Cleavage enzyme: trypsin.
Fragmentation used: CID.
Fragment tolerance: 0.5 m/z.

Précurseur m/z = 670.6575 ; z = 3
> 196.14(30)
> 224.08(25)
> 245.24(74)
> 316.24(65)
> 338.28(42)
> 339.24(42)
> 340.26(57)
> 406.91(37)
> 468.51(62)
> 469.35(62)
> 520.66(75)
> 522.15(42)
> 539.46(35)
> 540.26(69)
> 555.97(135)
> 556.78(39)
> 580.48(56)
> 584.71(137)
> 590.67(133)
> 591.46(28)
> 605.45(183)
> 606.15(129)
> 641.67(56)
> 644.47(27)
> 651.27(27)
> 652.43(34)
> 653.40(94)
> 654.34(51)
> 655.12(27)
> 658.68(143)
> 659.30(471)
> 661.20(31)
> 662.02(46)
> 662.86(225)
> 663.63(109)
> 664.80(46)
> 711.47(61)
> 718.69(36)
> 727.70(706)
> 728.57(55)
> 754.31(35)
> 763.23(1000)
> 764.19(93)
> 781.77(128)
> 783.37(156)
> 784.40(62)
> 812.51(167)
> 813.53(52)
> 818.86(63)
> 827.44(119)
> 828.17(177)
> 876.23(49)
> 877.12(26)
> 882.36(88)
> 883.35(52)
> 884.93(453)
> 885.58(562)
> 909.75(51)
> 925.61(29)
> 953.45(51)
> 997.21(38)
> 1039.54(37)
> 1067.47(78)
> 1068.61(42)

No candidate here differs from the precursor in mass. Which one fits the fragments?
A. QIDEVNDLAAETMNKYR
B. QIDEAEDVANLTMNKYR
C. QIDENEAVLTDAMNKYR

B; QIDEAEDVANLTMNKYR. b and y ions matched: 8 for A, 16 for B and 9 for C.

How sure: 99%
Marked peaks:
y(2)	338.28
b(5)-17	540.26
y(9)^2	555.97
y(4)	580.48
y(15)^3 or b(11)-18^2	590.67
y(10)^2	605.45
y(11)^2	662.86
y(5)	711.47
y(12)^2	727.70
y(13)^2	763.23
b(7)-18	783.37
b(7)-18 isotope	784.40
y(6)	812.51
y(6) isotope	813.53
y(14)^2	827.44
b(8)-18	882.36
b(8)-18 isotope	883.35
y(15)^2	884.93
y(7)	925.61
b(9)-18	953.45
y(8)	1039.54
b(10)-18	1067.47
b(10)-18 isotope	1068.61